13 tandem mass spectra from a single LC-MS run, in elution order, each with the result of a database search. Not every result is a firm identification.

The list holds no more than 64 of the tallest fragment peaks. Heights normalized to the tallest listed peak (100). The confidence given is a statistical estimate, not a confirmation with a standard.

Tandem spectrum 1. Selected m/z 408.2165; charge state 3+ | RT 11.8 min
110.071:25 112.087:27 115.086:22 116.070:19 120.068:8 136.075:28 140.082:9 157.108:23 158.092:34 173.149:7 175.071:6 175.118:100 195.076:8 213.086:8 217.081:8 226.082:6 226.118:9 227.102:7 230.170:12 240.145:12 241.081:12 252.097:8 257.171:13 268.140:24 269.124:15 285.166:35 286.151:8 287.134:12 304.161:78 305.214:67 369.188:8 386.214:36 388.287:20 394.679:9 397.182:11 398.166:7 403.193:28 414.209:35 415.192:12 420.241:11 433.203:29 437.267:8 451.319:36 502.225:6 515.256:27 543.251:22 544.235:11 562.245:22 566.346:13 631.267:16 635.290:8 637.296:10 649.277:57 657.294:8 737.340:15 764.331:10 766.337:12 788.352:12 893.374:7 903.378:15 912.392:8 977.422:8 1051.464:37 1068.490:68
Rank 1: RQEENDK[TMTpro] (prob. 0.99)
Formula: C43[13C]7H84N14[15N]2O19
Error: +0.2 ppm
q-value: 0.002
From protein: Spectrin alpha chain, non-erythrocytic 1 (Sptan1, P16546)
Protein's organism: Mus musculus
Fragment annotation: {"immonium R-NH3": 112.09, "a2": 257.17, "b2-NH3": 268.14, "b2": 285.17, "cleaved tag": 305.21, "a3": 386.21, "b3-NH3": 397.18, "b3": 414.21, "y1": 451.32, "a4": 515.26, "b4": 543.25, "y2": 566.35, "b5": 657.29}

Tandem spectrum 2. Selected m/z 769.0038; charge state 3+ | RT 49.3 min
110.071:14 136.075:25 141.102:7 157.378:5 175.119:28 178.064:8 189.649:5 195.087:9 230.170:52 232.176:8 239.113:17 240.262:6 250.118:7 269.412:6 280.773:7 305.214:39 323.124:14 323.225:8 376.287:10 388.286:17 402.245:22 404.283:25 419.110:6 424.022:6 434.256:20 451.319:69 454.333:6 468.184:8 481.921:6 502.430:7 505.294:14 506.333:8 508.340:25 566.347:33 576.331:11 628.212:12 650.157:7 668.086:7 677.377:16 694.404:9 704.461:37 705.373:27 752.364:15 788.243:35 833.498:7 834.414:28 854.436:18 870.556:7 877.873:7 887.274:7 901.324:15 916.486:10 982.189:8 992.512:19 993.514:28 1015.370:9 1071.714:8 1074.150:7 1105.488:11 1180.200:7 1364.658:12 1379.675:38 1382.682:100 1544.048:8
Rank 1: THNDC[Carbamidomethyl]C[Carbamidomethyl]INYSSVC[Carbamidomethyl]QDK[TMTpro] (prob. 0.99)
Formula: C86[13C]7H146N26[15N]2O34S3
Error: +0.1 ppm
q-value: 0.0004
From protein: Ectonucleotide pyrophosphatase/phosphodiesterase family member 1 (Enpp1, P06802)
Protein's organism: Mus musculus
Fragment annotation: {"immonium H": 110.07, "immonium Y": 136.08, "b2": 239.11, "cleaved tag": 305.21, "y1": 451.32, "b4": 468.18, "y2": 566.35, "b5": 628.21, "y3-NH3": 677.38, "y3": 694.40, "b6": 788.24, "y4": 854.44, "b7": 901.32, "b8": 1015.37}

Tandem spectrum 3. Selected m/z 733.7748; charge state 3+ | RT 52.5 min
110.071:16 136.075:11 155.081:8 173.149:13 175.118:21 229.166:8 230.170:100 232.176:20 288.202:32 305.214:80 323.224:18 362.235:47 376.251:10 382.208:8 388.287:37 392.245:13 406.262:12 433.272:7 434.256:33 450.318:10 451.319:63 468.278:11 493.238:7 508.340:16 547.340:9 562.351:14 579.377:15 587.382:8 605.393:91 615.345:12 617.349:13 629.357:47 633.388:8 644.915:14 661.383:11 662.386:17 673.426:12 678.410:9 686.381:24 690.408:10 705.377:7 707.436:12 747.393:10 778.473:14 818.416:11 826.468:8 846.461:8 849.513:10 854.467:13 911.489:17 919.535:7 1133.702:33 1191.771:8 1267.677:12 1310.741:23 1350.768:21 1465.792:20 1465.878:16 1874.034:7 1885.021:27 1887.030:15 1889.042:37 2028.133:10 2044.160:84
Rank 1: [TMTpro]-GPP[Oxidation]GPQGPPGK[TMTpro]PGK[TMTpro] (prob. 0.70)
Fragment annotation: {"cleaved tag": 305.21, "b1": 362.24, "y1": 451.32, "int. PP[Oxidation]GPQ": 493.24, "y2": 508.34, "y3-H2O": 587.38, "y3": 605.39, "b4": 629.36, "y7++": 644.92, "y8++": 673.43, "a6": 826.47, "b6": 854.47, "b7": 911.49, "y13++": 919.54, "y6": 1191.77}

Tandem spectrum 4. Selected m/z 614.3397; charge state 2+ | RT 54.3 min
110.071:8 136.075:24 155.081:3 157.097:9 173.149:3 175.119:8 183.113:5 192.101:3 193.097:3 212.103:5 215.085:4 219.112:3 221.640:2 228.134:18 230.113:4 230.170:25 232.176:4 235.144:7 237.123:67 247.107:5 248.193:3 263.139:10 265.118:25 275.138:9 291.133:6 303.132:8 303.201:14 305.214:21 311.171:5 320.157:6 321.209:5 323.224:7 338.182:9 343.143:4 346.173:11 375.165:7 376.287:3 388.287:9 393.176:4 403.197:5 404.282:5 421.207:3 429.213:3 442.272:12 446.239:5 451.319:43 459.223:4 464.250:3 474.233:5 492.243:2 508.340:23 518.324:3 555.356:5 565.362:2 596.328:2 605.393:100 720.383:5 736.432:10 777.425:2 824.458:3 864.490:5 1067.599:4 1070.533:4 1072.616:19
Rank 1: TYVGAMPGK[TMTpro] (prob. 0.99)
Formula: C49[13C]7H91N11[15N]2O15S
Error: -0.4 ppm
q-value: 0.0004
From protein: Lon protease homolog, mitochondrial (Lonp1, Q8CGK3)
Protein's organism: Mus musculus
Fragment annotation: {"immonium Y": 136.08, "int. PG": 155.08, "int. VG": 157.10, "int. VGA": 228.13, "int. YV-CO": 235.14, "a2": 237.12, "b2-H2O": 247.11, "int. YV": 263.14, "b2": 265.12, "cleaved tag": 305.21, "int. YVG": 320.16, "b3-H2O": 346.17, "b4-H2O": 403.20, "b4": 421.21, "y1": 451.32, "a5": 464.25, "b5-H2O": 474.23, "b5": 492.24, "y2": 508.34, "y3": 605.39, "y4": 736.43, "y6": 864.49}

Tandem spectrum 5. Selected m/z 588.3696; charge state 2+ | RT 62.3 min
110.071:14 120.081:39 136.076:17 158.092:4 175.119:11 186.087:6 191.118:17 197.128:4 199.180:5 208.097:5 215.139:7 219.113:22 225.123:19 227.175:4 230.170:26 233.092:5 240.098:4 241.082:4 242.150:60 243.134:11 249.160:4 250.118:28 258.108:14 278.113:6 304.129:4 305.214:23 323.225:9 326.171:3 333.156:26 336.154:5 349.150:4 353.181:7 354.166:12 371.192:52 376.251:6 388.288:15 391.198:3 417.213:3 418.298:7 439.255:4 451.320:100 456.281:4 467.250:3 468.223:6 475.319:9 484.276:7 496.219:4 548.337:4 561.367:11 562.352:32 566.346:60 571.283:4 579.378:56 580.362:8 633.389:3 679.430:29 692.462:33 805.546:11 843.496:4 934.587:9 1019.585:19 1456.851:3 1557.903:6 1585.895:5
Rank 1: LQELIQK[TMTpro] (prob. 0.80); LQEILQK[TMTpro] (prob. 0.15)
Mass alone cannot separate the I and L versions.
Fragment annotation, taking the likeliest candidate: {"int. LI-CO": 199.18, "int. EL-CO": 215.14, "b2-NH3": 225.12, "int. LI": 227.18, "int. QE-H2O": 240.10, "b2": 242.15, "int. EL": 243.13, "int. QE": 258.11, "cleaved tag": 305.21, "b3-H2O": 353.18, "b3-NH3": 354.17, "b3": 371.19, "y1": 451.32, "a4": 456.28, "b4-NH3": 467.25, "b4": 484.28, "y2-H2O": 561.37, "y2-NH3": 562.35, "y2": 579.38, "y3": 692.46, "y4": 805.55, "y5": 934.59}

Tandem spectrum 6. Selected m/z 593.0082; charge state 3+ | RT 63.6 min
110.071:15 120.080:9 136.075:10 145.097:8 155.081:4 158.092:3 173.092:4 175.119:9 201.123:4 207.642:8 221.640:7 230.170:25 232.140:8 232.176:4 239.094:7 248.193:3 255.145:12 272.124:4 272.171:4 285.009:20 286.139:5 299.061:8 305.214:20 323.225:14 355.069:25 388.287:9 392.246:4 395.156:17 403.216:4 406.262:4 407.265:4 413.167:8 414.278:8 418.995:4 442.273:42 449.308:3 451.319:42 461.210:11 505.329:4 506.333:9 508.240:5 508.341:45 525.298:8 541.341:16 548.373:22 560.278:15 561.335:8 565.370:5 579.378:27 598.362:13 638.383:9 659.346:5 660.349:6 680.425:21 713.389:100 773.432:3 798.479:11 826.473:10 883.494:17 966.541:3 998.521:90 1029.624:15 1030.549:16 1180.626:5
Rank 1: [TMTpro]-HVGDLGN[Deamidated]VTAGK[TMTpro] (prob. 0.99)
Formula: C65[13C]14H131N17[15N]4O24
Error: +0.0 ppm
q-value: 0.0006
From protein: Superoxide dismutase [Cu-Zn] (Sod1, P08228)
Protein's organism: Mus musculus
Fragment annotation: {"immonium H": 110.07, "int. TA-CO": 145.10, "int. TA-H2O": 155.08, "int. TA": 173.09, "int. VT": 201.12, "b1++": 221.64, "int. VGD": 272.12, "int. GDL": 286.14, "cleaved tag": 305.21, "a1": 414.28, "b1": 442.27, "y1": 451.32, "y2": 508.34, "b2": 541.34, "y3": 579.38, "b3": 598.36, "y4": 680.43, "b4": 713.39, "a5": 798.48, "b5": 826.47, "b6": 883.49, "b7": 998.52, "b9-H2O": 1180.63}

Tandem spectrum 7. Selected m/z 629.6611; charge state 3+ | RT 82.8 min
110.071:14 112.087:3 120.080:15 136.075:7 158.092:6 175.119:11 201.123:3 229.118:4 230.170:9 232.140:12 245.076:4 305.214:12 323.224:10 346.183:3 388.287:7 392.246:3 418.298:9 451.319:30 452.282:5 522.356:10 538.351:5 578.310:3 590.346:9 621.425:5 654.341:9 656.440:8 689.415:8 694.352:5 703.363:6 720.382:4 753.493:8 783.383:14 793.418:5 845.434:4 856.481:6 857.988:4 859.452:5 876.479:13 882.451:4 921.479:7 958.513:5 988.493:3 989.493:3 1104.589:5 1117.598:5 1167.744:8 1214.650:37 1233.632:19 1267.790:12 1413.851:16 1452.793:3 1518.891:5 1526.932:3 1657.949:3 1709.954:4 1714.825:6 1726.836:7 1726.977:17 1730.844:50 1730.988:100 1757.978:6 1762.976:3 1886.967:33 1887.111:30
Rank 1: [TMTpro]-SFDEVEGVFGR[Methyl]GGGR (prob. 0.85)
Formula: C76[13C]7H128N22[15N]2O26
Error: +0.4 ppm
From protein: GRB10-interacting GYF protein 2 (Gigyf2, Q6Y7W8)
Protein's organism: Mus musculus
Fragment annotation: {"immonium R-NH3": 112.09, "immonium F": 120.08, "y1-NH3": 158.09, "y1": 175.12, "y2": 232.14, "cleaved tag": 305.21, "y4": 346.18, "b1": 392.25, "b3": 654.34, "y7-NH3": 703.36, "y7": 720.38, "b4": 783.38, "y9-NH3": 859.45, "y9": 876.48, "b5": 882.45, "y10-NH3": 988.49, "y10-NH3 iso1": 989.49, "y11": 1104.59, "y12": 1233.63, "prec": 1886.97}

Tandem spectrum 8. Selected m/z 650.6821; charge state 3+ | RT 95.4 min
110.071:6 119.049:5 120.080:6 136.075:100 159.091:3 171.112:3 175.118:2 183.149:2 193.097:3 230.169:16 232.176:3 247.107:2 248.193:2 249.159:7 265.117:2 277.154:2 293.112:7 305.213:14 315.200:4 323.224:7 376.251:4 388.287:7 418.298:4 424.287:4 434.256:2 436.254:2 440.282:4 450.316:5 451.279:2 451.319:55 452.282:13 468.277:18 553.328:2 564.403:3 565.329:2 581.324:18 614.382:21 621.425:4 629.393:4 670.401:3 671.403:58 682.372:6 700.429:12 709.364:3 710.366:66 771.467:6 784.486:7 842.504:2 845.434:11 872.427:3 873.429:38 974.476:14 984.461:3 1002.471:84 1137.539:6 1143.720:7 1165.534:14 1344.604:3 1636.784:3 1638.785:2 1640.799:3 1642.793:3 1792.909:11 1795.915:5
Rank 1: [TMTpro]-FEEYEYLGYK[TMTpro] selected as M+1 (prob. 0.90)
Formula: C81[13C]14H135N13[15N]4O26
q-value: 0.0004
From protein: Prolyl 3-hydroxylase 2 (P3h2, Q8CG71)
Protein's organism: Mus musculus
Fragment annotation: {"immonium F": 120.08, "immonium Y": 136.08, "int. LG": 171.11, "int. YL-CO": 249.16, "int. EY-CO": 265.12, "int. YL": 277.15, "int. EY": 293.11, "cleaved tag": 305.21, "a1": 424.29, "y1": 451.32, "b1": 452.28, "a2": 553.33, "b2": 581.32, "y2": 614.38, "y3": 671.40, "a3": 682.37, "b3": 710.37, "y4": 784.49, "a4": 845.43, "b4": 873.43, "a5": 974.48, "b5-H2O": 984.46, "b5": 1002.47, "a6": 1137.54, "b6": 1165.53}

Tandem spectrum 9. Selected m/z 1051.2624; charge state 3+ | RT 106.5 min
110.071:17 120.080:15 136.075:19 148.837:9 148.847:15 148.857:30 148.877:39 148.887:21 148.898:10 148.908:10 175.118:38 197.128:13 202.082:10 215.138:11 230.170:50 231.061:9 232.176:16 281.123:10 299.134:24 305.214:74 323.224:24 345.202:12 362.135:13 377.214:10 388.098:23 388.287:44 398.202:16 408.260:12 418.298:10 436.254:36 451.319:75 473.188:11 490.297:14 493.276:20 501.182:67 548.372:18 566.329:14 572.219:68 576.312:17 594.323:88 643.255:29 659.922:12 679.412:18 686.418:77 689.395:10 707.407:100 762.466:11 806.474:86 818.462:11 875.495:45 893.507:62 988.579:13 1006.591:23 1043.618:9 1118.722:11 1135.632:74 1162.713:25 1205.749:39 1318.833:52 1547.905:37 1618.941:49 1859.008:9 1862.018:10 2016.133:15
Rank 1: [TMTpro]-MGTLVSLEPSNVANDISK[TMTpro]PVLTTR selected as M+1 (prob. 0.99)
Formula: C125[13C]14H238N32[15N]4O43S
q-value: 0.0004
Fragment annotation: {"y1": 175.12, "int. PV": 197.13, "int. SN": 202.08, "int. TL": 215.14, "int. PSN-H2O": 281.12, "int. PSN": 299.13, "cleaved tag": 305.21, "y3": 377.21, "int. PSNV": 398.20, "a1": 408.26, "b1": 436.25, "y4": 490.30, "b2": 493.28, "a3": 566.33, "b3-H2O": 576.31, "b3": 594.32, "y9++": 659.92, "a4": 679.41, "y6": 686.42, "b4-H2O": 689.40, "b4": 707.41, "b5": 806.47, "b6-H2O": 875.50, "b6": 893.51, "b7-H2O": 988.58, "b7": 1006.59, "y7": 1118.72, "b8": 1135.63, "y8": 1205.75, "y9": 1318.83, "y11": 1547.91, "y12": 1618.94, "y16": 2016.13}

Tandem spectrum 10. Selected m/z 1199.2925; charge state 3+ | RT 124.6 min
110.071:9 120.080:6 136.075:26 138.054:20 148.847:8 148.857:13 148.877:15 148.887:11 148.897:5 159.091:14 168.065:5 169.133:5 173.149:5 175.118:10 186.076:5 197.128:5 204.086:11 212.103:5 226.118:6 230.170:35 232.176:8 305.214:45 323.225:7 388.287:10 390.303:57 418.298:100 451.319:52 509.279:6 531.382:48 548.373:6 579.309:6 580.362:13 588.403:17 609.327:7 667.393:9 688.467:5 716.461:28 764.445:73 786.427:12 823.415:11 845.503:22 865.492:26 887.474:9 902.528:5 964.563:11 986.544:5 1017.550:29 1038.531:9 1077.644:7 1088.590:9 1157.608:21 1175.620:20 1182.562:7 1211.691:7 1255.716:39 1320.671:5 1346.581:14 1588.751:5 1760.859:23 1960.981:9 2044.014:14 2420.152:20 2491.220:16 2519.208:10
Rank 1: [TMTpro]-ILGQEGDASYLASEISTWDGVIVTPSEK[TMTpro] + a sodium ion in place of a proton (+21.982 Da) (site open) (prob. 0.90)
From protein: Interleukin enhancer-binding factor 2 (Ilf2, Q9CXY6)
Protein's organism: Mus musculus
Fragment annotation: {"immonium Y": 136.08, "immonium W": 159.09, "cleaved tag": 305.21, "a1": 390.30, "b1": 418.30, "y1": 451.32, "b2": 531.38, "y2": 580.36, "b3": 588.40, "y3": 667.39, "a4": 688.47, "b4": 716.46, "y4": 764.45, "b5": 845.50, "y5": 865.49, "b6": 902.53, "y6": 964.56, "b7": 1017.55, "y7": 1077.64, "b8": 1088.59, "b9-H2O": 1157.61, "b9": 1175.62, "b10-H2O": 1320.67, "b14": 1760.86, "b16": 1960.98, "b17-H2O": 2044.01, "b20": 2420.15, "a21": 2491.22, "b21": 2519.21}

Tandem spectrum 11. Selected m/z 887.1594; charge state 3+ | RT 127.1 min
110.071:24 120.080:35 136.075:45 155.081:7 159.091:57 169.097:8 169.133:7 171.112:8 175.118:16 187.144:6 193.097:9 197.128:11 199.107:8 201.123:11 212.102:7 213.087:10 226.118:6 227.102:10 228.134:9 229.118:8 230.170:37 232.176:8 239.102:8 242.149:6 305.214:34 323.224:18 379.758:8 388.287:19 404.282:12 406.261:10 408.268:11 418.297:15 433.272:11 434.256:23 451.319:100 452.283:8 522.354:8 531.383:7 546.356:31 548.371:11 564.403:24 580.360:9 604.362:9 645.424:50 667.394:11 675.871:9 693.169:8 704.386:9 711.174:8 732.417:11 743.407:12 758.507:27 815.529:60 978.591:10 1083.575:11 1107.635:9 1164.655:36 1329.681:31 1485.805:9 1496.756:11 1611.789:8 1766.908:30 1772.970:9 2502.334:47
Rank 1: [TMTpro]-ELGQTLIDGGILDDIISEK[TMTpro] with a sodium ion in place of a proton (+21.982 Da); the site is not settled (prob. 0.40)
Fragment annotation: {"cleaved tag": 305.21, "a1": 406.26, "b1": 434.26, "y1": 451.32, "y2": 580.36, "b3": 604.36, "y3": 667.39, "b4": 732.42, "y11++": 743.41, "y11": 1485.81, "b14": 1766.91}

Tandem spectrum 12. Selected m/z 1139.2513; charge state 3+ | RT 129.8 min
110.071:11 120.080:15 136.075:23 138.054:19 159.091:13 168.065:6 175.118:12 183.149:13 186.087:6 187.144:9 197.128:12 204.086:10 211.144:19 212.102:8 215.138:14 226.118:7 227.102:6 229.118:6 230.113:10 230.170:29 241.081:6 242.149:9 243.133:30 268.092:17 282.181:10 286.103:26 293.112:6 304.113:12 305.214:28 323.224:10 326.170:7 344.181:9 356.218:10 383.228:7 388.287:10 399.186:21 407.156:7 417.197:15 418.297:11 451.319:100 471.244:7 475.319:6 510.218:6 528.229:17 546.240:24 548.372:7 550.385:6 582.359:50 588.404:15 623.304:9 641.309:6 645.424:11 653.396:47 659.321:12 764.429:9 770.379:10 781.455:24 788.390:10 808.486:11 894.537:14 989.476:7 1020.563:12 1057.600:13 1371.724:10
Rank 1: DSTLELVPIATQNYEAWLGQEYLQAMK[TMTpro] (prob. 0.90)
Formula: C148[13C]7H240N34[15N]2O48S
Error: -0.6 ppm
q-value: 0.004
From protein: Melanotransferrin (Meltf, Q9R0R1)
Protein's organism: Mus musculus
Fragment annotation: {"immonium Y": 136.08, "immonium W": 159.09, "int. PI-CO": 183.15, "int. GQ": 186.09, "int. TL-CO": 187.14, "int. VP": 197.13, "int. PI": 211.14, "int. TQ-H2O": 212.10, "int. TL": 215.14, "int. TQ": 230.11, "int. LQ": 242.15, "int. LE": 243.13, "int. PIA": 282.18, "b3-H2O": 286.10, "int. YE": 293.11, "b3": 304.11, "cleaved tag": 305.21, "int. TLE-H2O": 326.17, "int. TLE": 344.18, "int. LEL": 356.22, "int. PIAT": 383.23, "b4-H2O": 399.19, "int. NYE": 407.16, "b4": 417.20, "y1": 451.32, "b5-H2O": 528.23, "b5": 546.24, "y2": 582.36, "b6-H2O": 641.31, "y3": 653.40, "b6": 659.32, "y4-NH3": 764.43, "y4": 781.46, "y5": 894.54, "y6": 1057.60, "y9": 1371.72}

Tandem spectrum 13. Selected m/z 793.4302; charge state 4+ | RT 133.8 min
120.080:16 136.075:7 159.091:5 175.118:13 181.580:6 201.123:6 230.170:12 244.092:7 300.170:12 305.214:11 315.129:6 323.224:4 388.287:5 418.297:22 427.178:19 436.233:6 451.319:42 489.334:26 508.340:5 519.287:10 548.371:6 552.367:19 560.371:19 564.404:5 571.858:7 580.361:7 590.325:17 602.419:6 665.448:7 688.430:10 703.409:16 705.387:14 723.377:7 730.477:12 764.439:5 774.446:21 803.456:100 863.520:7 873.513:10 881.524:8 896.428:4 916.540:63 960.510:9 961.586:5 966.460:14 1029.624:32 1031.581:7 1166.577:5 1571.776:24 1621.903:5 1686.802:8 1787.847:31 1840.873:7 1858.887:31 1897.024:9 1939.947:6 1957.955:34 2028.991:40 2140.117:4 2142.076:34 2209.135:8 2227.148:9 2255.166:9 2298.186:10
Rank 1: [TMTpro]-IAAQDLLLAVATDFQNESAVALATAATR, carrying a sodium ion in place of a proton (+21.982 Da) at an undetermined site (prob. 0.90)
From protein: Importin-9 (Ipo9, Q91YE6)
Protein's organism: Mus musculus
Fragment annotation: {"immonium F": 120.08, "y1": 175.12, "int. QD": 244.09, "cleaved tag": 305.21, "int. AQD": 315.13, "b1": 418.30, "b2": 489.33, "y5": 519.29, "b3": 560.37, "y6": 590.33, "b4": 688.43, "y7": 703.41, "y8": 774.45, "b5": 803.46, "y9": 873.51, "b6": 916.54, "b7": 1029.62, "y11": 1031.58, "b13": 1621.90, "y16": 1686.80, "y17": 1787.85, "y18-H2O": 1840.87, "y18": 1858.89, "b15": 1897.02, "y19-H2O": 1939.95, "y19": 1957.96, "y20": 2028.99, "b17": 2140.12, "y21": 2142.08, "b18-H2O": 2209.14, "b18": 2227.15, "y22": 2255.17, "b19": 2298.19}

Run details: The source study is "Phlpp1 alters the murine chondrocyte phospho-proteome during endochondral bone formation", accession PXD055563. organism=Mus musculus. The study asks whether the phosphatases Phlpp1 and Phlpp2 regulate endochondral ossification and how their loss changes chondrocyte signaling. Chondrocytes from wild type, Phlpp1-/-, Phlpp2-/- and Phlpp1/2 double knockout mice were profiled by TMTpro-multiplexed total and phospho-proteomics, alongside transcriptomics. Conditions of this sample: material: chondrocytes; extract: total protein (unenriched); fraction: 02. Peptides were generated by digestion with trypsin. Spectra from Orbitrap Fusion Lumos.